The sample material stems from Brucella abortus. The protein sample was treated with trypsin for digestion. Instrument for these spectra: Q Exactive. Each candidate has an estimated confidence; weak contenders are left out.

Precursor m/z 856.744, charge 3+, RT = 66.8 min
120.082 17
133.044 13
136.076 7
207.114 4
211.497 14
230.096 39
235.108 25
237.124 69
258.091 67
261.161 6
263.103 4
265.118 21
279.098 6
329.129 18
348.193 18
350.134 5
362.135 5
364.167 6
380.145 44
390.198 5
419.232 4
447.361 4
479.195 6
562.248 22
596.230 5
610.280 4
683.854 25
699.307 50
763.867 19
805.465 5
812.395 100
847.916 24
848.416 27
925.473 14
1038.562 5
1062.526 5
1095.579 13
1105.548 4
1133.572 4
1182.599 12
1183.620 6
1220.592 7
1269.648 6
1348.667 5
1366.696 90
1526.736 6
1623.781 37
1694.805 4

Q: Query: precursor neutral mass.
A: That works out to 2567.210 Da: (m/z − 1.00728) × 3.

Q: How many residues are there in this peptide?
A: 23 residues.

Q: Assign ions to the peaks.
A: 390.198 y3 +QDK | 562.248 y5 +GD | 699.307 y6 +H | 812.395 y7 +I | 925.473 y8 +I | 1038.562 y9 +L | 1095.579 y10 +G | 1182.599 y11 +S | 1269.648 y12 +S | 1366.696 y13 +P | 683.854 y13²⁺ | 1526.736 y14 +C(+57.02) | 763.867 y14²⁺ | 1623.781 y15 +P | 1694.805 y16 +A | 847.916 y16²⁺ | 265.118 b2 +TY | 380.145 b3 +D | 1348.667 y13-H2O | 362.135 b3-H2O | 596.230 b5-H2O | 237.124 a2 | 207.114 int(FS-CO) | 230.096 int(PC(+57.02)-CO) | 235.108 int(FS) | 258.091 int(PC(+57.02)) | 261.161 int(FL) | 263.103 int(DF) | 279.098 int(YD) | 329.129 int(APC(+57.02)) | 348.193 int(SFL) | 350.134 int(DFS) | 419.232 int(SFLA) | 120.082 F immonium | 133.044 C(cam) immonium | 136.076 Y immonium | 848.416 y16²⁺ M+1

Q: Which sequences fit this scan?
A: TYDFSFLAPC(+57.02)PSSGLIIHGDQDK
Probability: 99%

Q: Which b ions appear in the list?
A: b2 and b3.

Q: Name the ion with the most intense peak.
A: m/z 812.395 is y7: the last 7 residues (IHGDQDK), charge 1+.